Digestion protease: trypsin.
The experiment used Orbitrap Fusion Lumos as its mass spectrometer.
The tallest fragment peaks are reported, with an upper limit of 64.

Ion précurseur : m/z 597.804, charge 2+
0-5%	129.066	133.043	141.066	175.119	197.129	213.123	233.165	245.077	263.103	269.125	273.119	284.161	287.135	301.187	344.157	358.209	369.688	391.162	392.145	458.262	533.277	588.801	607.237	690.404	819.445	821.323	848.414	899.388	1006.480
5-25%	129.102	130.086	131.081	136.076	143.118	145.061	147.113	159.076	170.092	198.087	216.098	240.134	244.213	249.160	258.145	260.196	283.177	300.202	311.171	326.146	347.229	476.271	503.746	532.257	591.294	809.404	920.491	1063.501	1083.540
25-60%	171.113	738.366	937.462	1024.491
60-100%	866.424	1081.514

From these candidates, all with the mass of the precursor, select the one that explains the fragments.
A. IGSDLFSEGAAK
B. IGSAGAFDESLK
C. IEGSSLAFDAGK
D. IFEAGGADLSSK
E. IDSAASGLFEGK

IGSAGAFDESLK, candidate B.

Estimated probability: 0.99
Peak labels: y8 (866.424); y11 (1081.514); b2 (171.113); y6 (738.366); y9 (937.462); y10 (1024.491); b3 (258.145); y7 (809.404); b3-H2O (240.134); y4 (476.271); int SA-CO (131.081); y3 (347.229); y5 (591.294); y1 (147.113); a2 (143.118); int GSA-H2O (198.087); int SA (159.076); y11-H2O (1063.501); y1-H2O (129.102); b4-H2O (311.171); int GSA (216.098); y11-H2O^2 (532.257); y10-H2O^2 (503.746); y1-NH3 (130.086); int GS (145.061); y2 (260.196); prec-H2O^2 (588.801); int GAFD (391.162); int GSAG (273.119); y4-H2O (458.262); int AG (129.066); y10-H2O (1006.480); int SAGA (287.135); y6^2 (369.688); int FDE (392.145); int DE (245.077); int FD (263.103); int SA-H2O (141.066); y8-H2O (848.414)